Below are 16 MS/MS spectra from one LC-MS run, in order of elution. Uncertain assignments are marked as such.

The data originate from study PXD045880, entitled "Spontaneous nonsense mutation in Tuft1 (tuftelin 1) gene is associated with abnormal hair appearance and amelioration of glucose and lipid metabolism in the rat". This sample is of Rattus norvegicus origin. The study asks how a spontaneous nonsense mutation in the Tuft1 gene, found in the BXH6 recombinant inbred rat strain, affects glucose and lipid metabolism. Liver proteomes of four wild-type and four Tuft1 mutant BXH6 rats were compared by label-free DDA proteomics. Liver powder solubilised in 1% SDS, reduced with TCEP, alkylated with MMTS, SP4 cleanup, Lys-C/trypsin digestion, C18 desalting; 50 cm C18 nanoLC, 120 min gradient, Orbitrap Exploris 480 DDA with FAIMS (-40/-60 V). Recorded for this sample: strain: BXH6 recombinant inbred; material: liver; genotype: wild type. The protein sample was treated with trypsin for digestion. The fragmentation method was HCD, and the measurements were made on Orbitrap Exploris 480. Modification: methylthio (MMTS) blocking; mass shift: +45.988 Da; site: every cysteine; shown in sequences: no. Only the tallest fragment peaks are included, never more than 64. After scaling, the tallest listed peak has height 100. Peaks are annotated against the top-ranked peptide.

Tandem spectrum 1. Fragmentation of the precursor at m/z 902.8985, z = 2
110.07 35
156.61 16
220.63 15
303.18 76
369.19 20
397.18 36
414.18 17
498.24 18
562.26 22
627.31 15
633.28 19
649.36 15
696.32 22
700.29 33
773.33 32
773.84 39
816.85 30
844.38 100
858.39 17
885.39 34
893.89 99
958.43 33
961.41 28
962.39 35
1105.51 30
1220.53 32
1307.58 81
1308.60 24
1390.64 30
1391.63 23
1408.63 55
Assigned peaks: 303.18 is y2+, 562.26 is y5+, 633.28 is y6+, 844.38 is y8+, 958.43 is y9+, 1105.51 is y10+, 1220.53 is y11+, 1307.58 is y12+, 1408.63 is y13+, 773.33 is y14++, 816.85 is y15++, 397.18 is b4+, 498.24 is b5+, 700.29 is b7+, 961.41 is b9+, 414.18 is y8-NH3++, 858.39 is y16-H2O++, 369.19 is a4+, 893.89 is precursor-H2O++, 110.07 is Imm-H
Possible identities:
- ATSHTSDFNPNAGSDQR: very strong
Chemical formula: C72H109N25O30
Matched intensity: 75%
Backbone bonds with an ion: 11 of 16
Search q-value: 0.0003

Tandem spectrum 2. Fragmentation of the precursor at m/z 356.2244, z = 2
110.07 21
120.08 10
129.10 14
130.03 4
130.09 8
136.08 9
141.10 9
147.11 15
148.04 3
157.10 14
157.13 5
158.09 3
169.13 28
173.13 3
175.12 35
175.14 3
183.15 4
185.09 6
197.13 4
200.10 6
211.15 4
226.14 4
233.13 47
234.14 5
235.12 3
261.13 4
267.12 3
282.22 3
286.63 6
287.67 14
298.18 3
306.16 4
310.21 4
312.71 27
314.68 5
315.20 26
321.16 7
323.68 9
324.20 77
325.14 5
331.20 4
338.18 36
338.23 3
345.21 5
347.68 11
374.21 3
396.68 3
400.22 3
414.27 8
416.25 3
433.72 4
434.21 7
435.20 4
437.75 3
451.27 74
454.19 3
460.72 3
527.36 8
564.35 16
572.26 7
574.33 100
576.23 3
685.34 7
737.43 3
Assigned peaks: 147.11 is y1+, 315.20 is y3+, 414.27 is y4+, 527.36 is y5+, 312.71 is y6++, 185.09 is b2+, 298.18 is b3+, 129.10 is y1-H2O+, 130.09 is y1-NH3+, 157.10 is a2+
Possible identities:
- SPLVPAK: strong
Chemical formula: C33H58N8O9
Matched intensity: 17%
Backbone bonds with an ion: 5 of 6
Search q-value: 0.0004

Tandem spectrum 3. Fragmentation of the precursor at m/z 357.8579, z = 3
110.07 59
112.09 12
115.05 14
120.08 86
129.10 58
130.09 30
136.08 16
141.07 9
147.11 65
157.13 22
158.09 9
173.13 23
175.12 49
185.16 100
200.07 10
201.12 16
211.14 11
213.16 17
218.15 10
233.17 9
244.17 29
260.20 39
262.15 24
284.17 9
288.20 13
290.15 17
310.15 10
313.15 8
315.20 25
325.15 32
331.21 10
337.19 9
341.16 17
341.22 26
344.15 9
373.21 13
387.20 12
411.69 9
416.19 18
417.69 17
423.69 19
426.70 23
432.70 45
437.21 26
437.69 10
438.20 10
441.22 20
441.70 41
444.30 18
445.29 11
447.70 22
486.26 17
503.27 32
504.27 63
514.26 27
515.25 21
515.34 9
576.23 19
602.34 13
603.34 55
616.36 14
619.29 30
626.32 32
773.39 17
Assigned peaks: 147.11 is y1+, 284.17 is y2+, 626.32 is y6+, 773.39 is y7+, 387.20 is y7++, 115.05 is b2+, 503.27 is b6+, 129.10 is y1-H2O+, 130.09 is y1-NH3+, 158.09 is a3+, 110.07 is Imm-H, 120.08 is Imm-F
Possible identities:
- GGALFGGEVHK: very strong
Chemical formula: C48H74N14O14
Matched intensity: 27%
Backbone bonds with an ion: 6 of 10
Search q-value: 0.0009

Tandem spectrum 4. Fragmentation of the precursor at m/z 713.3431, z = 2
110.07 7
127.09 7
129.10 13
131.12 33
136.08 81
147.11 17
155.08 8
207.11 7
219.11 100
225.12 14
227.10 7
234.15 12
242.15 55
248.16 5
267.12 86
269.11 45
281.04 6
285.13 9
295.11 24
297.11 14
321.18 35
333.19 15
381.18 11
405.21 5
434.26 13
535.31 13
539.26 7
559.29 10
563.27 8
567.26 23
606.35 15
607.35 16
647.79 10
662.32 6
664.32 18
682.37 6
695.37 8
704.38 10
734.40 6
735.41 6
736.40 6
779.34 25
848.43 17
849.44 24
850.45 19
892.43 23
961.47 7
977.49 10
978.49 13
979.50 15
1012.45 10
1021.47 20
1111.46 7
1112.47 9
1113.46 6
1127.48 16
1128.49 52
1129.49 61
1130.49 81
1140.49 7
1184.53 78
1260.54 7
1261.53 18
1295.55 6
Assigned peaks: 147.11 is y1+, 248.16 is y2+, 563.27 is y5+, 664.32 is y6+, 779.34 is y7+, 892.43 is y8+, 1021.47 is y9+, 1184.53 is y10+, 242.15 is b2+, 405.21 is b3+, 129.10 is y1-H2O+, 1295.55 is y11-NH3+, 647.79 is y11-H2O++, 225.12 is b2-NH3+, 136.08 is Imm-Y
Possible identities:
- LQYEIDTGEETK: very strong
Chemical formula: C61H96N14O25
Matched intensity: 29%
Backbone bonds with an ion: 8 of 11
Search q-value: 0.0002

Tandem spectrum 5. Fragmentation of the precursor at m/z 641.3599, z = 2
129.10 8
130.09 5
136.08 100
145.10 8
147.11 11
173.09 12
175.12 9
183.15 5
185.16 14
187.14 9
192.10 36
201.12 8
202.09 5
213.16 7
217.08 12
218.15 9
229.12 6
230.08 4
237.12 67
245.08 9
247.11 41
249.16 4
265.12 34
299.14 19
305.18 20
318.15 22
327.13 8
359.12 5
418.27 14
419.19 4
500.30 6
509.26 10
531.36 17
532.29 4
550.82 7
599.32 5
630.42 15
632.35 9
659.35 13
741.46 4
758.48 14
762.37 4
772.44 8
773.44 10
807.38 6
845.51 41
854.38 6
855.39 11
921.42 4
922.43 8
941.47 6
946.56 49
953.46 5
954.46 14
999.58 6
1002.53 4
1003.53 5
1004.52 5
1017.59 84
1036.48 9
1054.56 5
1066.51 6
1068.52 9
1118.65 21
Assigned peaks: 147.11 is y1+, 218.15 is y2+, 305.18 is y3+, 418.27 is y4+, 630.42 is y6+, 758.48 is y7+, 845.51 is y8+, 946.56 is y9+, 1017.59 is y10+, 1118.65 is y11+, 265.12 is b2+, 129.10 is y1-H2O+, 130.09 is y1-NH3+, 201.12 is y2-NH3+, 999.58 is y10-H2O+, 550.82 is y11-H2O++, 247.11 is b2-H2O+, 318.15 is b3-H2O+, 419.19 is b4-H2O+, 237.12 is a2+, 632.35 is precursor-H2O++, 145.10 is internal TA-CO, 173.09 is internal TA, 185.16 is internal VL-CO, 213.16 is internal VL, 136.08 is Imm-Y
Possible identities:
- YTATSQVLLSAK: very strong
Chemical formula: C57H96N14O19
Matched intensity: 67%
Backbone bonds with an ion: 10 of 11
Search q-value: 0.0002

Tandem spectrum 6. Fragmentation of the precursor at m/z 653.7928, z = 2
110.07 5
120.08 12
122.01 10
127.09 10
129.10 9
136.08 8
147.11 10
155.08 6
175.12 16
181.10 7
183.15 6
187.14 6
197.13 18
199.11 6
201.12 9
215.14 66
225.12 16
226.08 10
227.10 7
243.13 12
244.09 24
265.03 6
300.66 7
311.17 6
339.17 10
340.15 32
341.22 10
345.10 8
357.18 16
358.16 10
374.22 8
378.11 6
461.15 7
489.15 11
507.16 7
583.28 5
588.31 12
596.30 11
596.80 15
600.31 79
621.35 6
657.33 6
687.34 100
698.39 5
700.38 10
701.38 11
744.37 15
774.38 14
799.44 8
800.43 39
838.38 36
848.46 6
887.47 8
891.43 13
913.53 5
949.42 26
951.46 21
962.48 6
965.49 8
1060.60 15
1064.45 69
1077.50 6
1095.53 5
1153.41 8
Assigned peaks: 175.12 is y1+, 374.22 is y3+, 600.31 is y5+, 300.66 is y5++, 687.34 is y6+, 800.43 is y7+, 949.42 is y8+, 1064.45 is y9+, 243.13 is b2+, 358.16 is b3+, 507.16 is b4+, 583.28 is y5-NH3+, 225.12 is b2-H2O+, 340.15 is b3-H2O+, 489.15 is b4-H2O+, 215.14 is a2+, 199.11 is internal PE-CO, 201.12 is internal LS, 227.10 is internal PE, 265.03 is internal DC, 378.11 is internal IDC
Possible identities:
- EIDCLSPEAQR: very strong
Chemical formula: C52H87N15O20S2
Matched intensity: 55%
Backbone bonds with an ion: 7 of 10
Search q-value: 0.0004

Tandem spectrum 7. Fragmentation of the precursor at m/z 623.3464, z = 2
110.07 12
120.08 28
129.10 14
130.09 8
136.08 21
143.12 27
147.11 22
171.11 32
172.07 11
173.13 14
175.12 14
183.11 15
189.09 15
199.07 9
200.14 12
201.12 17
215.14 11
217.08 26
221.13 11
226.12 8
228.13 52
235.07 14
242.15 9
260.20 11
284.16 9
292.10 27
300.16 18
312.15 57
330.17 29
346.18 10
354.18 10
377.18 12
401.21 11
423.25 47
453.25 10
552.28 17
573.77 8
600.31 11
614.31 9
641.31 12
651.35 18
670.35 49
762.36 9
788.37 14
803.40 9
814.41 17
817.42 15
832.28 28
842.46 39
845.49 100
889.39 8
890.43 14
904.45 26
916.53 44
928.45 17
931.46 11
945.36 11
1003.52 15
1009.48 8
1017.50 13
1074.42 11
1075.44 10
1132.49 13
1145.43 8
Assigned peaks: 147.11 is y1+, 845.49 is y7+, 423.25 is y7++, 916.53 is y8+, 217.08 is b2+, 330.17 is b3+, 401.21 is b4+, 129.10 is y1-H2O+, 130.09 is y1-NH3+, 199.07 is b2-H2O+, 312.15 is b3-H2O+, 189.09 is a2+, 354.18 is internal PQQ, 453.25 is internal PQQV, 600.31 is internal PQQVF, 120.08 is Imm-F
Possible identities:
- DTIAPQQVFVK: strong
Chemical formula: C57H92N14O17
Matched intensity: 36%
Backbone bonds with an ion: 4 of 10
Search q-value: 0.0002

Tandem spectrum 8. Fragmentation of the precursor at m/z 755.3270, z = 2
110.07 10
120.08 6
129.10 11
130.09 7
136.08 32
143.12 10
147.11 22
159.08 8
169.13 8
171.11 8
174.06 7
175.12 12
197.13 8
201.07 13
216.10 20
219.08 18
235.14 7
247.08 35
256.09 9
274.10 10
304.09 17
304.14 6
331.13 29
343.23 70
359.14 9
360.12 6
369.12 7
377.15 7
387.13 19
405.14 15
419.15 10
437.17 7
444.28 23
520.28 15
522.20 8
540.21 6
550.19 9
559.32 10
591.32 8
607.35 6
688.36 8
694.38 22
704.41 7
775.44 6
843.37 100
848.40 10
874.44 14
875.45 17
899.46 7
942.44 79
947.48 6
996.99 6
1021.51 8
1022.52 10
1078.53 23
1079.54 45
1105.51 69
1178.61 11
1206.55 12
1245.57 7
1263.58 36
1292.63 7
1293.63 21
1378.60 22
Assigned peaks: 147.11 is y1+, 343.23 is y3+, 444.28 is y4+, 607.35 is y5+, 694.38 is y6+, 843.37 is y7+, 942.44 is y8+, 1105.51 is y9+, 1206.55 is y10+, 1263.58 is y11+, 1378.60 is y12+, 247.08 is b2+, 304.09 is b3+, 405.14 is b4+, 129.10 is y1-H2O+, 130.09 is y1-NH3+, 1245.57 is y11-H2O+, 387.13 is b4-H2O+, 550.19 is b5-H2O+, 219.08 is a2+, 159.08 is internal GT, 169.13 is internal PV-CO, 197.13 is internal PV, 256.09 is internal DGT-H2O, 274.10 is internal DGT, 437.17 is internal DGTY, 136.08 is Imm-Y
Possible identities:
- MDGTYVCSYTPVK: very strong
Chemical formula: C65H100N14O21S3
Matched intensity: 62%
Backbone bonds with an ion: 11 of 12
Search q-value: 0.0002
Likely also present: SQDVGFWEGEVVR (2+, m/z 754.37): 175.12 is y1+, 216.10 is b2+, 331.13 is b3+, 559.32 is y5+, 688.36 is y6+, 874.44 is y7+, 1021.51 is y8+, 1078.53 is y9+, 1292.63 is y11+

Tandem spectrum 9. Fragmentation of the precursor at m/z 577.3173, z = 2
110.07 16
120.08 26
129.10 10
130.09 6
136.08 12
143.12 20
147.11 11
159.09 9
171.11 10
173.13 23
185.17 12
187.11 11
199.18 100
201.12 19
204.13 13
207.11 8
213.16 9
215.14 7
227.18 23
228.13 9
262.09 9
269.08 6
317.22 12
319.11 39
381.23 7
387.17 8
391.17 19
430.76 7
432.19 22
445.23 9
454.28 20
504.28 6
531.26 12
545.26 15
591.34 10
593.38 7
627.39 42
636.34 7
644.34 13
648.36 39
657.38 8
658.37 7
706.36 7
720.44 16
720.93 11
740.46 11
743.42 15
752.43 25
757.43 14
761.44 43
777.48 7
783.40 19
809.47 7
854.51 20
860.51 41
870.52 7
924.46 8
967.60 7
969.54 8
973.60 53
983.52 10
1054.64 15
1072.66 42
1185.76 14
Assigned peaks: 147.11 is y1+, 636.34 is y5+, 783.40 is y6+, 983.52 is y8+, 171.11 is b2+, 129.10 is y1-H2O+, 130.09 is y1-NH3+, 143.12 is a2+, 120.08 is Imm-F
Possible identities:
- AVTVFFNDIK: strong
Chemical formula: C55H84N12O15
Matched intensity: 11%
Backbone bonds with an ion: 4 of 9
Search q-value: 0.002
Likely also present: LLGNM(+15.99)IVIVLGHHLGK (3+, m/z 577.34): 204.13 is y2+, 227.18 is b2+, 454.28 is y4+, 591.34 is y5+, 648.36 is y6+, 757.43 is b7+, 761.44 is y7+, 860.51 is y8+, 870.52 is b8+, 973.60 is y9+, 1072.66 is y10+, 1185.76 is y11+

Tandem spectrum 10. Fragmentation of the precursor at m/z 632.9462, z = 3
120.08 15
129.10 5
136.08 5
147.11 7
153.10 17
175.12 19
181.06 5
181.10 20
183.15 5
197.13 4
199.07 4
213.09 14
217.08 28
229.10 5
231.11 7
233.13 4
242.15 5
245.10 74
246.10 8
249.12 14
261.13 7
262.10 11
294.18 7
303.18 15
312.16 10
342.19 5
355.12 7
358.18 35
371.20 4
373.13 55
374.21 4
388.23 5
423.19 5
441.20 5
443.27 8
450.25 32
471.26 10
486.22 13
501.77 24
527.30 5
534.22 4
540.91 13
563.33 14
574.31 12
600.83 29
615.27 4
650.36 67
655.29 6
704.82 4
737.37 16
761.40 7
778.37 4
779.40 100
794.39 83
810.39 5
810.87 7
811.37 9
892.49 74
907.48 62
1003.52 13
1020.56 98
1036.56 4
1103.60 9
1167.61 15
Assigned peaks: 147.11 is y1+, 534.22 is y9++, 655.29 is y11++, 704.82 is y12++, 810.87 is y14++, 540.91 is y14+++, 129.10 is y1-H2O+, 249.12 is a2+, 120.08 is Imm-F, 811.37 is y14++ M+1
Possible identities:
- EFPDVLECTM(+15.99)SHAVEK: strong
Chemical formula: C80H125N19O28S3
Matched intensity: 7%
Backbone bonds with an ion: 5 of 15
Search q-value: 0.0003
Likely also present: DEQLESLFQR (2+, m/z 632.81): 175.12 is y1+, 303.18 is y2+, 373.13 is b3+, 450.25 is y3+, 563.33 is y4+, 650.36 is y5+, 779.40 is y6+, 892.49 is y7+

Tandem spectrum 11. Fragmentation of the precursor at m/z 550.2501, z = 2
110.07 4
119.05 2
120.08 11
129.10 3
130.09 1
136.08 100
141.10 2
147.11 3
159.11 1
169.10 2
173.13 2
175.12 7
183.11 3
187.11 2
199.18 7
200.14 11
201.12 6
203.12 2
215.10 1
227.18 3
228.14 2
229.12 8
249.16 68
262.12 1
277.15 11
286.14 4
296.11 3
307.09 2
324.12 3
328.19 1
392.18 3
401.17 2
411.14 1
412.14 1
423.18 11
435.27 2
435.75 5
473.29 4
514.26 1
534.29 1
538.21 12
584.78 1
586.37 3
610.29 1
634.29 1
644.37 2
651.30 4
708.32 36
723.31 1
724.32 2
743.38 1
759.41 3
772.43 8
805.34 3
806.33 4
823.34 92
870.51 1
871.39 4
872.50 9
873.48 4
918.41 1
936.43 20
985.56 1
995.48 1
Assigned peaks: 175.12 is y1+, 324.12 is y2+, 423.18 is y3+, 538.21 is y4+, 651.30 is y5+, 708.32 is y6+, 823.34 is y7+, 936.43 is y8+, 277.15 is b2+, 392.18 is b3+, 307.09 is y2-NH3+, 805.34 is y7-H2O+, 918.41 is y8-H2O+, 249.16 is a2+, 187.11 is internal DV-CO, 215.10 is internal DV, 286.14 is internal LDG, 401.17 is internal DGLD, 136.08 is Imm-Y
Possible identities:
- YLDGLDVCR: very strong
Chemical formula: C46H74N12O15S2
Matched intensity: 73%
Backbone bonds with an ion: 8 of 8
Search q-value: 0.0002
Likely also present: DLVGELGAAVR (2+, m/z 550.31): 229.12 is b2+, 328.19 is b3+, 473.29 is y5+, 586.37 is y6+, 772.43 is y8+

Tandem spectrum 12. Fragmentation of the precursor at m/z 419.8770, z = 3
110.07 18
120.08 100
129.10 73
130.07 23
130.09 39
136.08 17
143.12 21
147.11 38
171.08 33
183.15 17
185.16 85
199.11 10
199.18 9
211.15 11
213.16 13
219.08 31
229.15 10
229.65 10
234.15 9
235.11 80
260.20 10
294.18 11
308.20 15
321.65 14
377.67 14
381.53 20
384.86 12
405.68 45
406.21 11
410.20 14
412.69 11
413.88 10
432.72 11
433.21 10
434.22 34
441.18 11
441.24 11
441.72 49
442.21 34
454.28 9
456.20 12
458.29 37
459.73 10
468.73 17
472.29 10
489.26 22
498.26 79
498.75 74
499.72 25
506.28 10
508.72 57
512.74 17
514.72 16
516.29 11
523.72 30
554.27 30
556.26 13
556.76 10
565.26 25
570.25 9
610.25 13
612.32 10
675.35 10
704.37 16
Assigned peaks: 147.11 is y1+, 260.20 is y2+, 458.29 is y4+, 229.65 is y4++, 704.37 is y6+, 506.28 is y9++, 381.53 is y10+++, 441.18 is b4+, 554.27 is b5+, 129.10 is y1-H2O+, 130.09 is y1-NH3+, 219.08 is a2+, 413.88 is precursor-H2O+++
Possible identities:
- DMPPLMDPTLK: strong
Chemical formula: C55H92N12O17S2
Matched intensity: 21%
Backbone bonds with an ion: 7 of 10
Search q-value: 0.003

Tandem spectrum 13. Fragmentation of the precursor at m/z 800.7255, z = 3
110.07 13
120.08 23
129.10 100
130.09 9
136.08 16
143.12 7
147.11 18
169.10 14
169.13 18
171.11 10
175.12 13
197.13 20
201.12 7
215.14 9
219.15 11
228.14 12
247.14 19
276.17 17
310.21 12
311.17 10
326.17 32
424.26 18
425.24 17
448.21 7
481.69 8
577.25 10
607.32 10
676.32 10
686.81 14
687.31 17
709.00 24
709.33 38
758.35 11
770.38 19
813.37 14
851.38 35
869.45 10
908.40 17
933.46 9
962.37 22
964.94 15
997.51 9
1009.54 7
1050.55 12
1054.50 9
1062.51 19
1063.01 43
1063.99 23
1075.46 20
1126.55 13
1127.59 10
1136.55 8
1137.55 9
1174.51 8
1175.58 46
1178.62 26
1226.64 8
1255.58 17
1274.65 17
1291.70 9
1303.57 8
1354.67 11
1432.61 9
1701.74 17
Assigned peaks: 147.11 is y1+, 448.21 is y4+, 577.25 is y5+, 676.32 is y6+, 813.37 is y7+, 962.37 is y8+, 481.69 is y8++, 1075.46 is y9+, 1174.51 is y10+, 1303.57 is y11+, 1432.61 is y12+, 1701.74 is y15+, 851.38 is y15++, 908.40 is y16++, 964.94 is y17++, 1063.01 is y19++, 709.00 is y19+++, 1136.55 is y20++, 276.17 is b2+, 1226.64 is b11+, 129.10 is y1-H2O+, 130.09 is y1-NH3+, 1054.50 is y19-NH3++, 228.14 is b4-NH3++, 310.21 is internal PVL, 424.26 is internal PVLN, 110.07 is Imm-H, 120.08 is Imm-F, 709.33 is y19+++ M+1
Possible identities:
- KFPVLNPATEEVICHVEEGDK: weak
- KFPVINPATEEVICHVEEGDK: very weak
The sequence fits with Ile and with Leu.

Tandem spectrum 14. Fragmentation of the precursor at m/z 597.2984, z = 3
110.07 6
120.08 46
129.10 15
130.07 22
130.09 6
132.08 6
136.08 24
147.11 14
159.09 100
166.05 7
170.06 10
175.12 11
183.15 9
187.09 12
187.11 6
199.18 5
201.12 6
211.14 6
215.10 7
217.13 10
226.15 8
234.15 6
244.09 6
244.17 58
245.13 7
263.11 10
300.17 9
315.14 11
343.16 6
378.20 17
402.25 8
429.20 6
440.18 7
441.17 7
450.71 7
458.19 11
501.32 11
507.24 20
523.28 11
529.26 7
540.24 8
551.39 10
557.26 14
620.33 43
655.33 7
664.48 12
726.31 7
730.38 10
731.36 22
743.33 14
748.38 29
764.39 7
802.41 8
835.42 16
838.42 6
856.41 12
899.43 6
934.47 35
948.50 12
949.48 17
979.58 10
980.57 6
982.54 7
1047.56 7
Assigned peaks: 147.11 is y1+, 234.15 is y2+, 378.20 is y4+, 507.24 is y5+, 620.33 is y6+, 748.38 is y7+, 934.47 is y8+, 1047.56 is y9+, 244.09 is b2+, 343.16 is b3+, 458.19 is b4+, 557.26 is b5+, 743.33 is b6+, 856.41 is b7+, 129.10 is y1-H2O+, 130.09 is y1-NH3+, 730.38 is y7-H2O+, 731.36 is y7-NH3+, 440.18 is b4-H2O+, 441.17 is b4-NH3+, 540.24 is b5-NH3+, 726.31 is b6-NH3+, 838.42 is b7-H2O+, 529.26 is a5+, 187.11 is internal DV-CO, 215.10 is internal DV, 300.17 is internal WL, 429.20 is internal DVDV, 159.09 is Imm-W
Possible identities:
- QDVDVWLWQLEGSSK: very strong
Chemical formula: C81H120N20O26
Matched intensity: 51%
Backbone bonds with an ion: 12 of 14
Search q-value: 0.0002

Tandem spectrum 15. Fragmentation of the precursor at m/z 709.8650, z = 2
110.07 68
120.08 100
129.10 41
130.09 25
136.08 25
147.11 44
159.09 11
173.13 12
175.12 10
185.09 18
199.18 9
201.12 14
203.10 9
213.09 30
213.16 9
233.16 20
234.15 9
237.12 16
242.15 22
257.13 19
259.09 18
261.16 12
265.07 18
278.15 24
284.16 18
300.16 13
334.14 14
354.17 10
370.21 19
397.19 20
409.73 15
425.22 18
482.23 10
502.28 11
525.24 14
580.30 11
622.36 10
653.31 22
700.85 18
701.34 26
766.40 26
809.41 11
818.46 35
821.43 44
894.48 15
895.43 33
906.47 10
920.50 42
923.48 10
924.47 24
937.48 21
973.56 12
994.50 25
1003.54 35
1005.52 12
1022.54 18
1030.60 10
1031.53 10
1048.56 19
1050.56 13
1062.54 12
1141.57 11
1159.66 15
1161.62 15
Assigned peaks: 175.12 is y1+, 425.22 is y3+, 920.50 is y8+, 766.40 is b7+, 895.43 is b8+, 994.50 is b9+, 700.85 is precursor-H2O++, 701.34 is precursor-NH3++, 136.08 is Imm-Y
Possible identities:
- MNRPAPVEVSYR: weak
- QQREQVEKNMK via the M+1 peak: very weak
More than one sequence is compatible with the scan.

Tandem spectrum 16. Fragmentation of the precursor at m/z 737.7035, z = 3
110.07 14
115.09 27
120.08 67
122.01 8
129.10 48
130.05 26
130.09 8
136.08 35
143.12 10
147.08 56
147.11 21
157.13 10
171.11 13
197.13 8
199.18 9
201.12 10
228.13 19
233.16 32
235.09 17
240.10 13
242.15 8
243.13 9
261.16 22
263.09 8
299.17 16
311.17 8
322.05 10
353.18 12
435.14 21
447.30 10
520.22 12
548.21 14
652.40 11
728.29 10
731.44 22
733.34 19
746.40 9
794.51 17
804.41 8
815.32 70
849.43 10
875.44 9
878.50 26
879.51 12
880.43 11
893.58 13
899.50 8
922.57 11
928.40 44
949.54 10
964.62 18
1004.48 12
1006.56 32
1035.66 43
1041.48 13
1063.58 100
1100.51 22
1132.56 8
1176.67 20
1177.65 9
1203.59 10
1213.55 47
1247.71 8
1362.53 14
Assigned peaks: 147.11 is y1+, 746.40 is y8+, 875.44 is y9+, 1004.48 is y10+, 1203.59 is y12+, 240.10 is b2+, 353.18 is b3+, 129.10 is y1-H2O+, 130.09 is y1-NH3+, 201.12 is y2-NH3+
Possible identities:
- (-17.03)-QQLEEALNVAQEEEGSLAAAK: strong
Chemical formula: C93H151N25O37
Matched intensity: 12%
Backbone bonds with an ion: 7 of 20
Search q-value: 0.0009